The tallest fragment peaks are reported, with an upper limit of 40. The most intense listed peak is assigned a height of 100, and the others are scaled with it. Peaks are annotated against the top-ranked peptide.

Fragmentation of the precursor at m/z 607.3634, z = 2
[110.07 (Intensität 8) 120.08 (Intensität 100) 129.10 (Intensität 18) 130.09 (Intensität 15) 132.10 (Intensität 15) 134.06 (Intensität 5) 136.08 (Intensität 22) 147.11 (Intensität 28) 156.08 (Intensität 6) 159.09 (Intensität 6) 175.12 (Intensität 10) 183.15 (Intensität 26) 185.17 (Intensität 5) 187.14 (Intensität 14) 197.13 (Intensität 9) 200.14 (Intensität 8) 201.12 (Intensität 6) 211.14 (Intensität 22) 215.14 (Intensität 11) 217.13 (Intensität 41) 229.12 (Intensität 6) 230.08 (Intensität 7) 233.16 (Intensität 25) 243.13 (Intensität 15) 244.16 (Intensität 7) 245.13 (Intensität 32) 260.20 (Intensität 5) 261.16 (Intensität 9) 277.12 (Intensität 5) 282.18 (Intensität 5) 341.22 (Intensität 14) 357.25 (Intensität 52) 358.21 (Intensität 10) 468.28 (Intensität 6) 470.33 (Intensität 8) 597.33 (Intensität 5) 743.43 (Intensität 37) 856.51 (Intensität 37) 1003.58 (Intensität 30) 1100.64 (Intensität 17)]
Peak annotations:
ion	m/z
y1+	147.11
y2+	260.20
y3+	357.25
y7+	743.43
y8+	856.51
y9+	1003.58
y10+	1100.64
b2+	211.14
b3+	358.21
y1-H2O+	129.10
y1-NH3+	130.09
y4-H2O+	468.28
b6-H2O+	597.33
a2+	183.15
internal SL	201.12
internal LE-CO	215.14
internal PF-CO	217.13
internal FL-CO	233.16
internal LE	243.13
internal PF	245.13
internal FL	261.16
Imm-F	120.08
Assignment: IPFLGSLEPLK (confidence 99%)
Calculated mass: 1212.7118 Da
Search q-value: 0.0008
Species: Spodoptera frugiperda
Stretches of unproven order: G5-E8

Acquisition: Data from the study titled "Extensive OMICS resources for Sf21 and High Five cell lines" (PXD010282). The study covers Spodoptera frugiperda and Trichoplusia ni. The proteins underwent trypsin digestion. Processing: isotope clusters collapsed and converted to charge 1; other peaks left as measured.